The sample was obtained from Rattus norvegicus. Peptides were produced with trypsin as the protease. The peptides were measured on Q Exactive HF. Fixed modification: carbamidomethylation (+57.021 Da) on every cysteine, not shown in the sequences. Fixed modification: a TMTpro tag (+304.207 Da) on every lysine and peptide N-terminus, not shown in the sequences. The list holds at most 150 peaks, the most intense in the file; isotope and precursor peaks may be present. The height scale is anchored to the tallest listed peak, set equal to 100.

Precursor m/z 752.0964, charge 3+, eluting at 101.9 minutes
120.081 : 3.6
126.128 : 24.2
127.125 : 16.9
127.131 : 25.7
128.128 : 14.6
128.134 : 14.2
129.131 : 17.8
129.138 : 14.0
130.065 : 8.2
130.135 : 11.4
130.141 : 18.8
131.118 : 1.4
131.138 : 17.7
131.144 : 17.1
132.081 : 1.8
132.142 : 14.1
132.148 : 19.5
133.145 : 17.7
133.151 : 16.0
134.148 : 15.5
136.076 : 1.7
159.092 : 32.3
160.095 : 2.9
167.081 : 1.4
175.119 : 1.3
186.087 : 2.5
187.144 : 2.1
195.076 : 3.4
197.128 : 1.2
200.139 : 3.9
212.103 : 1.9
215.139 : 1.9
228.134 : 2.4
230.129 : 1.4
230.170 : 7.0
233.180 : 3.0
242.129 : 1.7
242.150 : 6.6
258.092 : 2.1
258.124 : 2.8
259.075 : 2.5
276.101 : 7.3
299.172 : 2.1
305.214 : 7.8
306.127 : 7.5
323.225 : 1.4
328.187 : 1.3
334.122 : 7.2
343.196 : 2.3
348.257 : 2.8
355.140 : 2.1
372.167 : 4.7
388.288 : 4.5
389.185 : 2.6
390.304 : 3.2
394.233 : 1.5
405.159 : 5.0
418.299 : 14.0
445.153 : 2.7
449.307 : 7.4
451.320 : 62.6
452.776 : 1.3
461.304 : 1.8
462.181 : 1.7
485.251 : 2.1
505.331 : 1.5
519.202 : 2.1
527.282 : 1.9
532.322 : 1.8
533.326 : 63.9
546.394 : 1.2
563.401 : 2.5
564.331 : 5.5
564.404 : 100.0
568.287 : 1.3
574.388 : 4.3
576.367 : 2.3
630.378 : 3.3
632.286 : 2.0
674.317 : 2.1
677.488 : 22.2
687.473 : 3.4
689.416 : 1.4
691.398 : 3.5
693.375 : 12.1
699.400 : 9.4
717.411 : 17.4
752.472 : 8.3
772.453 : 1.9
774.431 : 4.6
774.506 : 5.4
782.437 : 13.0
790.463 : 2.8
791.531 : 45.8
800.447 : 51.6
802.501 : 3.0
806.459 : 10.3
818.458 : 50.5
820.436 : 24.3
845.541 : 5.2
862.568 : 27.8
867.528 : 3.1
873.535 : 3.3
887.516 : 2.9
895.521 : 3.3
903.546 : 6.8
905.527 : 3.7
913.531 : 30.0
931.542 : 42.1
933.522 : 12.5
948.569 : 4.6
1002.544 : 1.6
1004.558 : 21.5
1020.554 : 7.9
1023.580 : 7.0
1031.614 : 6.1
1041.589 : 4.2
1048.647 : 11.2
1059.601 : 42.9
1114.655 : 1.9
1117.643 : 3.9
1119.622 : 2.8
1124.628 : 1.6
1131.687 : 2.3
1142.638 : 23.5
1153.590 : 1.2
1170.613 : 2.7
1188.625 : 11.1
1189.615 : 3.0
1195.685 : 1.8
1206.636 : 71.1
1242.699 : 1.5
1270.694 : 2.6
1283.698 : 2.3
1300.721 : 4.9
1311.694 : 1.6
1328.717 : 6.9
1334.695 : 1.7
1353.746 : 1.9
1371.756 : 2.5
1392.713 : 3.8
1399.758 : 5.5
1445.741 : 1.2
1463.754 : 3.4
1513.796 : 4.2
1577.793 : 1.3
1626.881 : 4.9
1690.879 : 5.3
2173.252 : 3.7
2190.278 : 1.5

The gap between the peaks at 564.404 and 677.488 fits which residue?
The difference is 113.084, which corresponds to leucine or isoleucine (L/I), residue mass 113.084.

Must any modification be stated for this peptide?
Yes, list oxidation on M8.

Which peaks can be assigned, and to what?
451.320 y(1) +K, 564.404 y(2) +L, 677.488 y(3) +I, 791.531 y(4) +N, 862.568 y(5) +A, 1048.647 y(6) +W, 1195.685 y(7) +M(ox), 418.299 b(1) +I, 533.326 b(2) +D, 630.378 b(3) +P, 717.411 b(4) +S, 818.458 b(5) +T, 931.542 b(6) +L, 1059.601 b(7) +Q, 1206.636 b(8) +M(ox), 1392.713 b(9) +W, 1463.754 b(10) +A, 1577.793 b(11) +N, 1690.879 b(12) +I, 546.394 y(2)-H2O, 774.506 y(4)-NH3, 845.541 y(5)-NH3, 1031.614 y(6)-NH3, 1131.687 y(7)-CH4SO, 699.400 b(4)-H2O, 800.447 b(5)-H2O, 913.531 b(6)-H2O, 1041.589 b(7)-H2O, 1142.638 b(8)-CH4SO, 1188.625 b(8)-H2O, 1328.717 b(9)-CH4SO, 1399.758 b(10)-CH4SO, 1445.741 b(10)-H2O, 1513.796 b(11)-CH4SO, 1626.881 b(12)-CH4SO, 390.304 a(1), 505.331 a(2), 689.416 a(4), 790.463 a(5), 903.546 a(6), 186.087 AN internal, 187.144 TL-CO internal, 197.128 TL-H2O internal, 200.139 NI-CO internal, 215.139 TL internal, 228.134 NI internal, 230.129 WA-CO internal, 242.150 LQ internal, 258.124 WA internal, 276.101 QM(ox) internal, 299.172 ANI internal, 306.127 M(ox)W-CO internal, 334.122 M(ox)W internal, 343.196 TLQ internal, 372.167 WAN internal, 389.185 LQM(ox) internal, 405.159 M(ox)WA internal, 462.181 QM(ox)W internal, 485.251 WANI internal, 519.202 M(ox)WAN internal, 527.282 PSTLQ internal, 674.317 PSTLQM(ox) internal, 159.092 Imm-W, 305.214 cleaved tag, 126.128 reporter ion, 127.125 reporter ion, 127.131 reporter ion, 128.128 reporter ion, 128.134 reporter ion, 129.131 reporter ion, 129.138 reporter ion, 130.135 reporter ion, 130.141 reporter ion, 131.138 reporter ion, 131.144 reporter ion, 132.142 reporter ion, 132.148 reporter ion, 133.145 reporter ion, 133.151 reporter ion, 134.148 reporter ion, 160.095 Imm-W M+1

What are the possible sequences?
IDPSTLQM(ox)WANILK
Assignment confidence: 0.99

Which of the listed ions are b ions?
b1, b2, b3, b4, b5, b6, b7, b8, b9, b10, b11 and b12.

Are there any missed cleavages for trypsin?
No.

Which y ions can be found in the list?
y1, y2, y3, y4, y5, y6 and y7.

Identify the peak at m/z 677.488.
At m/z 677.488: y(3), corresponding to the last 3 residues (ILK), charge 1+.